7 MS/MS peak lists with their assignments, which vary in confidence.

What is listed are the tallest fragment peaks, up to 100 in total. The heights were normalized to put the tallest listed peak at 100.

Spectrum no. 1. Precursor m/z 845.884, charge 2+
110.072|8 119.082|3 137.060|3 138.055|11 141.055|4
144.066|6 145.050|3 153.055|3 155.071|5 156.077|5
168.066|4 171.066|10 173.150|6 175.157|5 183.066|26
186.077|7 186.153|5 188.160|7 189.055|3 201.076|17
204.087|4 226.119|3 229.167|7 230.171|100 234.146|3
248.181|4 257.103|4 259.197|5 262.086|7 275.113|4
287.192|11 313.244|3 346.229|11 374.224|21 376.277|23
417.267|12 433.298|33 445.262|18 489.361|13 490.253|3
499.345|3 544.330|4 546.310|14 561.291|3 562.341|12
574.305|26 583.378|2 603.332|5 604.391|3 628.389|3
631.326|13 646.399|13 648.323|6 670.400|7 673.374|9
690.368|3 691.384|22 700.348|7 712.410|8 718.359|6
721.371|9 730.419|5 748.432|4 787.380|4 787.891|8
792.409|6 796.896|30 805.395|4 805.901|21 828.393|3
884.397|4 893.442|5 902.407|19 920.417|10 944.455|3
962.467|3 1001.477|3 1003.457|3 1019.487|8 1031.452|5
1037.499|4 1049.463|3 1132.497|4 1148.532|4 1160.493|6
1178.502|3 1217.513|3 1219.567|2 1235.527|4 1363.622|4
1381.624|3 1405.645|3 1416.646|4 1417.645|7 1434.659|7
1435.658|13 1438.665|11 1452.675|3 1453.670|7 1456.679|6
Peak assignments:
- tag ion, 230.17
- y2, 433.30
- precursor-H3PO4++, 796.90
- b4, 574.31
- y1, 376.28
- y4, 691.38
- b2, 374.22
- b8-H3PO4, 902.41
- b3, 445.26
- a4, 546.31
- b5, 631.33
- y3, 562.34
- a3, 417.27
- b1, 287.19
- a2, 346.23
- y4-H2O, 673.37
- y8-H3PO4, 1019.49
- b6-H3PO4, 700.35
- b10-H3PO4, 1160.49
- a5, 603.33
- y6, 893.44
- b9-H3PO4, 1031.45
- a1, 259.20
- y3-H2O, 544.33
- y9-H3PO4, 1148.53
- b7-H3PO4, 787.38
- y7-H3PO4, 962.47
- b11-H3PO4, 1217.51
- y10-H3PO4, 1219.57
Possible sequences: {"(+229.16)-GSAEGS(+79.97)SDEEGK(+229.16)": "60%", "(+229.16)-GSAEGSS(+79.97)DEEGK(+229.16)": "35%"}
The doubt is over which residue is modified.

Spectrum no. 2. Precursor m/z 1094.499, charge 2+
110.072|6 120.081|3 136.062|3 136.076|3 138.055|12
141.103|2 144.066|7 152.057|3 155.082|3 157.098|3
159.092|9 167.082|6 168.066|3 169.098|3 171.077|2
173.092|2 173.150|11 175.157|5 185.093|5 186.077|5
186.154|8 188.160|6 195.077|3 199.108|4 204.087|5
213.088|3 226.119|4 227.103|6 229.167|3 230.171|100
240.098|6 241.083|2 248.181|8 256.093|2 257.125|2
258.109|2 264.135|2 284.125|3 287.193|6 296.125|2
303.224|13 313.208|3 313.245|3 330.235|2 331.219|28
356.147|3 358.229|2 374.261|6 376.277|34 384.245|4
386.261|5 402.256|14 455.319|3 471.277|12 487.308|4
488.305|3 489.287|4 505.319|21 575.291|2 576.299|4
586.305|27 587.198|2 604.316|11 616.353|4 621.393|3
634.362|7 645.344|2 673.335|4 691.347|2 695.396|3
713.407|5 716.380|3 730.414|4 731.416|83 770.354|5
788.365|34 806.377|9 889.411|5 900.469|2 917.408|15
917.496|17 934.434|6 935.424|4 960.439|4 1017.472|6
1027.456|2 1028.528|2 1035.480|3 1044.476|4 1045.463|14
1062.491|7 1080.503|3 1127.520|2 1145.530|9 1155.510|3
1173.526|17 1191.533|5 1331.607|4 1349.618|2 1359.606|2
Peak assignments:
- tag ion, 230.17
- y4, 731.42
- y1, 376.28
- b6-H3PO4, 788.37
- b1, 331.22
- b4-H2O, 586.31
- y2, 505.32
- y5, 917.50
- b9-H3PO4, 1173.53
- b7-H3PO4, 917.41
- b2, 402.26
- b8-H3PO4, 1045.46
- a1, 303.22
- b3-H2O, 471.28
- b4, 604.32
- immonium W, 159.09
- y3, 634.36
- a2, 374.26
- internal EQ-H2O, 240.10
- internal PE, 227.10
- y4-H2O, 713.41
- y2-H2O, 487.31
- y3-H2O, 616.35
- b3, 489.29
- internal PE-CO, 199.11
- b5-H3PO4, 673.34
- b2-H2O, 384.25
- internal PEE, 356.15
- y2-H2O iso1, 488.31
- y5-NH3, 900.47
- b10-H3PO4, 1359.61
- y6-NH3, 1028.53
- internal EQ, 258.11
- internal QQ, 257.13
Possible sequences: {"(+229.16)-TASDS(+79.97)DEQQWPEEK(+229.16)": "98%"}

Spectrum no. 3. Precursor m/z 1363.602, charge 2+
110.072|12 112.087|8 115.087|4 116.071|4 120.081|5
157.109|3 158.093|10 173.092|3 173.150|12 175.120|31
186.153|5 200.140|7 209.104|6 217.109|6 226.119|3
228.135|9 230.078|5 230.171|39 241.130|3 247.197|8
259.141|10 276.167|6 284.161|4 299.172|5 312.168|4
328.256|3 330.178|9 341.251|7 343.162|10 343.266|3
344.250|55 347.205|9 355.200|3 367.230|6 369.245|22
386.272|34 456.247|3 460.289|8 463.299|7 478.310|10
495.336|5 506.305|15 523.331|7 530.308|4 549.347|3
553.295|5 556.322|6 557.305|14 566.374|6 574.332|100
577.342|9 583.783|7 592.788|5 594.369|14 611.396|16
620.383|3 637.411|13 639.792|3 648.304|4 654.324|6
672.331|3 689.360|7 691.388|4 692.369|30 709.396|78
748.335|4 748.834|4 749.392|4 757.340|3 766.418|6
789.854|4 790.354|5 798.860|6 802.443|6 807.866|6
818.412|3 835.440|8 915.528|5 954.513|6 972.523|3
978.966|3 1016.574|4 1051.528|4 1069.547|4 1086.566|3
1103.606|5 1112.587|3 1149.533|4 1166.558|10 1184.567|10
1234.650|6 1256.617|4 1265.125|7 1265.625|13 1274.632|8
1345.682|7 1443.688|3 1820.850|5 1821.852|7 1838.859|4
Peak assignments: nothing assigned
Possible sequences: not identified

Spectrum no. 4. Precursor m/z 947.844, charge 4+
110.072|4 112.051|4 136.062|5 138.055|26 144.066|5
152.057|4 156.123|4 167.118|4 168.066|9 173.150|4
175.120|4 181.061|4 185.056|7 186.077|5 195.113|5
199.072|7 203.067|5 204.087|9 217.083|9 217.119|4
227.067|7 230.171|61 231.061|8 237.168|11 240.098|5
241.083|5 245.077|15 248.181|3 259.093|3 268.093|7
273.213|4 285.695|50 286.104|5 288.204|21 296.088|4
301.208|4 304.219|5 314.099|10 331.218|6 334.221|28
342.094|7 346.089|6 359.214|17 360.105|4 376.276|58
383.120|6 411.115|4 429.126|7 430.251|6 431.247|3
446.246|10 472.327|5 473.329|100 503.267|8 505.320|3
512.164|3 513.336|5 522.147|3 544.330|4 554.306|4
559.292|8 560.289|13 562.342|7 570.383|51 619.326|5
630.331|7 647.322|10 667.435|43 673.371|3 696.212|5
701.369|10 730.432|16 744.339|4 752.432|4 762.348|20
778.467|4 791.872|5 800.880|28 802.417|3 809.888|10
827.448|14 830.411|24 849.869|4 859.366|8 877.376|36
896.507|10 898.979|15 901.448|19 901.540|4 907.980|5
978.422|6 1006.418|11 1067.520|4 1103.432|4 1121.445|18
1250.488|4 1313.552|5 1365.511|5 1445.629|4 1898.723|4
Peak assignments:
- y2, 473.33
- tag ion, 230.17
- y1, 376.28
- y3, 570.38
- y3++, 285.70
- y4, 667.44
- b7, 877.38
- y4++, 334.22
- b6, 762.35
- b9, 1121.45
- b1, 359.21
- internal DE, 245.08
- b4, 560.29
- b8, 1006.42
- y2++, 237.17
- b5, 647.32
- b2, 446.25
- internal SE, 217.08
- b7-H2O, 859.37
- b3, 503.27
- internal DD, 231.06
- internal DDE-H2O, 342.09
- internal SD-H2O, 185.06
- internal SE-H2O, 199.07
- internal DE-H2O, 227.07
- internal DDD, 346.09
- a8, 978.42
- a1, 331.22
- internal SD, 203.07
- a5, 619.33
- internal EE-H2O, 241.08
- internal PP, 195.11
- b11, 1365.51
- internal DDE, 360.11
- b10, 1250.49
- internal PP-CO, 167.12
- y5-H2O, 778.47
- b6-H2O, 744.34
- b9-H2O, 1103.43
- internal EE, 259.09
Possible sequences: {"(+229.16)-ESGGSDDEDEDDDDDES(+79.97)S(+79.97)EDSEDEEPPPK(+229.16)": "40%", "(+229.16)-ESGGSDDEDEDDDDDESS(+79.97)EDS(+79.97)EDEEPPPK(+229.16)": "30%", "(+229.16)-ESGGSDDEDEDDDDDES(+79.97)SEDS(+79.97)EDEEPPPK(+229.16)": "25%"}
The doubt is over which residue is modified.

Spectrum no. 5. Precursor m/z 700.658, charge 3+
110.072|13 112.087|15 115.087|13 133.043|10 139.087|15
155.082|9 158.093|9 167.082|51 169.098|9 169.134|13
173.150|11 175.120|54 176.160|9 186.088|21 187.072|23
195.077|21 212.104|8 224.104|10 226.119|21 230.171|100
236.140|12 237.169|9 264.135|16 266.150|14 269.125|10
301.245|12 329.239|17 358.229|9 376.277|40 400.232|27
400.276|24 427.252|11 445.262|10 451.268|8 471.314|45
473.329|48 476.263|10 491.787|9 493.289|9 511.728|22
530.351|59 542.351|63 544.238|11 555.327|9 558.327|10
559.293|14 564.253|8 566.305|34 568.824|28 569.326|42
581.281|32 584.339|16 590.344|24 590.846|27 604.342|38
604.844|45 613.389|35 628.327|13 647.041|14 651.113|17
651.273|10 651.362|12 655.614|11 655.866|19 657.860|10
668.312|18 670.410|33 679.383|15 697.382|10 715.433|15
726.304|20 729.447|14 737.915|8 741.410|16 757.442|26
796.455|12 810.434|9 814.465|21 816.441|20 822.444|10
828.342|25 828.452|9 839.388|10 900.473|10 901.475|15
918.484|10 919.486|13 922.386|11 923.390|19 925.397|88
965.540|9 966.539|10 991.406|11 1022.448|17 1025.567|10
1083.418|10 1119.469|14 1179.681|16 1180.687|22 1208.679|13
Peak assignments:
- tag ion, 230.17
- y8, 925.40
- b4, 542.35
- y1, 175.12
- b3, 471.31
- b5, 613.39
- b6, 670.41
- y5, 581.28
- b7, 757.44
- y7, 828.34
- b2, 400.28
- y9++, 511.73
- b8, 814.47
- y6, 668.31
- y9, 1022.45
- b1, 329.24
- immonium R-NH3, 112.09
- a7, 729.45
- immonium H, 110.07
- a1, 301.25
- b8-H2O, 796.46
- immonium C(cam), 133.04
- y1-NH3, 158.09
- y5-NH3, 564.25
Possible sequences: {"(+229.16)-VAAAAGSGPS(+79.97)PPC(+57.02)SPGHDR": "99%"}

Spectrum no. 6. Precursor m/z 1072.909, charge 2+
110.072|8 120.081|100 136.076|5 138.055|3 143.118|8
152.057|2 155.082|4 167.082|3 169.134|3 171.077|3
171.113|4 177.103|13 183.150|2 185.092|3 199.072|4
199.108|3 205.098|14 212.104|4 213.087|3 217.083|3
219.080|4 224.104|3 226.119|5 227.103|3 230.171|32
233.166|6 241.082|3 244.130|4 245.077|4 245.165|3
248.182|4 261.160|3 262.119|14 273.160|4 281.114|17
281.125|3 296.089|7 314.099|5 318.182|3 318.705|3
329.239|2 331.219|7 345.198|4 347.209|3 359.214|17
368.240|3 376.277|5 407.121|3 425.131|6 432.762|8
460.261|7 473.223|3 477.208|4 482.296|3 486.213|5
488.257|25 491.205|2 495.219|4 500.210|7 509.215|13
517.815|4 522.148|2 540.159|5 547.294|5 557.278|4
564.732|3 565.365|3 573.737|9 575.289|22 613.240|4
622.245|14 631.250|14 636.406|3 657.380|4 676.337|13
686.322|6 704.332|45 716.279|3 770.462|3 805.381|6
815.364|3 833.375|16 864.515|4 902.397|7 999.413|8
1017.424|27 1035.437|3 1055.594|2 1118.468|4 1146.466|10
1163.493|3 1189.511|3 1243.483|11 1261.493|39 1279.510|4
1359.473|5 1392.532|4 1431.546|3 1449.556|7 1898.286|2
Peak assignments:
- immonium F, 120.08
- b4, 704.33
- b9-H3PO4, 1261.49
- tag ion, 230.17
- b7-H3PO4, 1017.42
- b2, 488.26
- b3, 575.29
- y2, 281.11
- b1, 359.21
- b5, 833.38
- internal GFG, 262.12
- internal GF, 205.10
- a4, 676.34
- internal GF-CO, 177.10
- b8-H3PO4, 1146.47
- internal GL-CO, 143.12
- b11-H3PO4, 1449.56
- b6-H3PO4, 902.40
- a2, 460.26
- a1, 331.22
- internal LF-CO, 233.17
- b4-H2O, 686.32
- a5, 805.38
- b9, 1359.47
- a3, 547.29
- b3-H2O, 557.28
- internal ES-H2O, 199.07
- b10-H3PO4, 1392.53
- internal DE, 245.08
- internal GL, 171.11
- b5-H2O, 815.36
- internal FGL, 318.18
- internal LF, 261.16
- internal ES, 217.08
Possible sequences: {"(+229.16)-EESEES(+79.97)DEDMGFGLFD": "90%"}

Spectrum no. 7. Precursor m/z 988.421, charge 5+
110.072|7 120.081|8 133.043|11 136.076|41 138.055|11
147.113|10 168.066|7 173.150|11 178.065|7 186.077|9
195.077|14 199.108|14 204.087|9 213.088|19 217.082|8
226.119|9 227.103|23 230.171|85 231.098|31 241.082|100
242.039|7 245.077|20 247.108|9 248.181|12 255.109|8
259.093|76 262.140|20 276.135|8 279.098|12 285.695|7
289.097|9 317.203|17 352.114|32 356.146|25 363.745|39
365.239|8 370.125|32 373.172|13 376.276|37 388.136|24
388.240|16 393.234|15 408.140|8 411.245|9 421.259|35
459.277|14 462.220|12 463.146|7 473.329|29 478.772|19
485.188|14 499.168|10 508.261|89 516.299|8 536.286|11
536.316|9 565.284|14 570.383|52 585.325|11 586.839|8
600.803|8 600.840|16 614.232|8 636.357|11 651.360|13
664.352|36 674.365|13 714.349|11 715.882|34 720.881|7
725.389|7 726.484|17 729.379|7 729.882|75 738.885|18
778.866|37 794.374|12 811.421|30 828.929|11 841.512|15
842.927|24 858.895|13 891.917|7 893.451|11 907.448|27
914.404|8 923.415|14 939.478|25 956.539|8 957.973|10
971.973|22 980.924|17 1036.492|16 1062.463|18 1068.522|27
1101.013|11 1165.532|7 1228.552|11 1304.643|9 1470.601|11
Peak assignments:
- tag ion, 230.17
- b10-H3PO4++, 729.88
- y3, 570.38
- immonium Y, 136.08
- y4++, 363.75
- y1, 376.28
- b10++, 778.87
- y5++, 421.26
- internal EEE-H2O, 370.13
- y2, 473.33
- b13-H3PO4++, 907.45
- internal EEP, 356.15
- internal EEE, 388.14
- b12-H3PO4++, 842.93
- b14-H3PO4++, 971.97
- y6++, 478.77
- y15++, 1062.46
- y4, 726.48
- y14++, 980.92
- b1, 317.20
- b2, 388.24
- b8-H3PO4++, 600.84
- b15-H3PO4++, 1036.49
- y5, 841.51
- internal EEEP, 485.19
- b3, 459.28
- y13++, 923.42
- y12++, 858.90
- y11++, 794.37
- b16-H3PO4++, 1101.01
- b9++, 714.35
- y7++, 536.29
- b7-H3PO4++, 536.32
- y8++, 600.80
- b4, 516.30
- internal PEEEE, 614.23
- y6, 956.54
- y13-H2O++, 914.40
- internal EYD, 408.14
- y3++, 285.70
- b17-H3PO4++, 1165.53
- b12++, 891.92
Possible sequences: {"(+229.16)-SAAGS(+79.97)EK(+229.16)EEEPEEEEEEEEEYDEEEEEEDDDRPPK(+229.16)": "99%"}

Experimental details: Source species: Mus musculus. Islet proteins digested, TMT labeled, sequential TiO2 enrichment of phosphopeptides and formerly sialylated N-linked glycopeptides; LC-MS/MS on Orbitrap Fusion Lumos and Q Exactive HF.